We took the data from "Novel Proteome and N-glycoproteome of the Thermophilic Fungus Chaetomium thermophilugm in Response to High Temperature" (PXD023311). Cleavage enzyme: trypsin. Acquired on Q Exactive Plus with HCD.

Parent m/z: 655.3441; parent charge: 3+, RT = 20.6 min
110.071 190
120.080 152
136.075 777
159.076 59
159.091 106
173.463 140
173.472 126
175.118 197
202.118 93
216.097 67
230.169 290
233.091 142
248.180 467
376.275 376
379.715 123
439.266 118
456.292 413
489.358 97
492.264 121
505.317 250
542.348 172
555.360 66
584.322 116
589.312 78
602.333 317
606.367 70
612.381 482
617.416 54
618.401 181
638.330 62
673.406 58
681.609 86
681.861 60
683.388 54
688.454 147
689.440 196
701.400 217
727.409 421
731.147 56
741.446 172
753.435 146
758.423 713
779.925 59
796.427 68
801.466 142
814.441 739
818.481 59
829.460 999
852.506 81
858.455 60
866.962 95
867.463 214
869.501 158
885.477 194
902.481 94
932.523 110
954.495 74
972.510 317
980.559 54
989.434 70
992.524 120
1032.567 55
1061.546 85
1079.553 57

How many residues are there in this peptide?
The peptide is 18 residues long.

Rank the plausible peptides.
[+229.1629]-EVGSVGAYSASN[+0.9840]GVPAIR
P(correct): 99%

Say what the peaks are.
175.12: y1
456.29: y4
555.36: y5
612.38: y6
727.41: y7
814.44: y8
885.48: y9
972.51: y10
602.33: b4
701.40: b5
758.42: b6
829.46: b7
992.52: b8
1079.55: b9
439.27: y4-NH3
796.43: y8-H2O
867.46: y9-H2O
954.50: y10-H2O
584.32: b4-H2O
683.39: b5-H2O
1061.55: b9-H2O
673.41: a5
801.47: a7
159.08: int SA
136.08: imm. Y
230.17: intact tag